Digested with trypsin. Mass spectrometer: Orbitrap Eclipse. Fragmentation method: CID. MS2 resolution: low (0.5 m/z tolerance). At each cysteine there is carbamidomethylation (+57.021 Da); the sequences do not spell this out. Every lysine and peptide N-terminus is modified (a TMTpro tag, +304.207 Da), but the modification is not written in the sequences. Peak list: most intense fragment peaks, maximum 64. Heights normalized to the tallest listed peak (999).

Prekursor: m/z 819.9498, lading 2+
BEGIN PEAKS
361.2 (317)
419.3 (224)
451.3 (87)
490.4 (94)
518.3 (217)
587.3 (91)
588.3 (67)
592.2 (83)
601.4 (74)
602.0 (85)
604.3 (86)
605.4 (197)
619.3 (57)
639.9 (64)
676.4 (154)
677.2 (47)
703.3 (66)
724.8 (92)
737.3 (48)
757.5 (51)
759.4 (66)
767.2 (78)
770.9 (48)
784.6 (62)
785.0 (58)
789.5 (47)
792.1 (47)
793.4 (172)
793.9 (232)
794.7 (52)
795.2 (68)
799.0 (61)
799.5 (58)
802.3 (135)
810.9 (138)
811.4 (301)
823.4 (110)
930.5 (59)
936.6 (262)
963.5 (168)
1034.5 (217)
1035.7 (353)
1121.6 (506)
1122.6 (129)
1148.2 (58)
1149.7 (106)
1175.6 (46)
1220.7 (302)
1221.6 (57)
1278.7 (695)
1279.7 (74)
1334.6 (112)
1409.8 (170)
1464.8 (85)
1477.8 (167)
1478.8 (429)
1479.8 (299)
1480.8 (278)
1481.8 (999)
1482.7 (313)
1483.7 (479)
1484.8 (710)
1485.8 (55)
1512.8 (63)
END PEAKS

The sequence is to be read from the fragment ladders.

The precursor ion (m/z 819.9498, charge 2+) has a neutral mass of 1637.885 Da.

y series from the C-terminal end, starting value H2O + H+ (19.018):
y2 361.2: +342.2 = a gap, perhaps R + W
y4 604.3: +243.1 = a gap, perhaps D + Q, or E + N, or G + W, or R + S
y5 703.3: +99.0 = V
y7 963.5: +260.2 = a gap, perhaps E + M, or F + L/I, or L/I + M(+15.99), or P + Y
y8 1034.5: +71.0 = A
y9 1121.6: +87.1 = S
y10 1220.7: +99.1 = V
From the end of the y ladder to the whole peptide (MH+): 418.2 = N with the terminal +304.21

b series | from N-terminus | start H+ (1.007):
b1 419.3: +418.3 = N with the terminal +304.21
b2 518.3: +99.0 = V
b3 605.4: +87.1 = S
b4 676.4: +71.0 = A
b5 823.4: +147.0 = F
b6 936.6: +113.2 = L/I
b7 1035.7: +99.1 = V
b8 1149.7: +114.0 = N
b9 1278.7: +129.0 = E
b10 1464.8: +186.1 = W
MH+ - H2O - last b ion: 156.1 = R

The assignment is NVSAFLVNEWR, and calculation gives its mass as 1637.885 Da. Caveat: nothing in these steps tells L from I.

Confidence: very high
Annotation: 361.2 (y2), 604.3 (y4), 703.3 (y5), 963.5 (y7), 1034.5 (y8), 1121.6 (y9), 1220.7 (y10), 419.3 (b1), 518.3 (b2), 605.4 (b3), 676.4 (b4), 823.4 (b5), 936.6 (b6), 1035.7 (b7), 1149.7 (b8), 1278.7 (b9), 1464.8 (b10), 799.5 (y6-NH3), 602.0 (y10-H2O^2), 490.4 (a2 or y3), 587.3 (y4-NH3 or b3-H2O), 811.4 (prec-H2O^2), 677.2 (b4 13C), 1122.6 (y9 13C), 1221.6 (y10 13C), 1279.7 (b9 13C)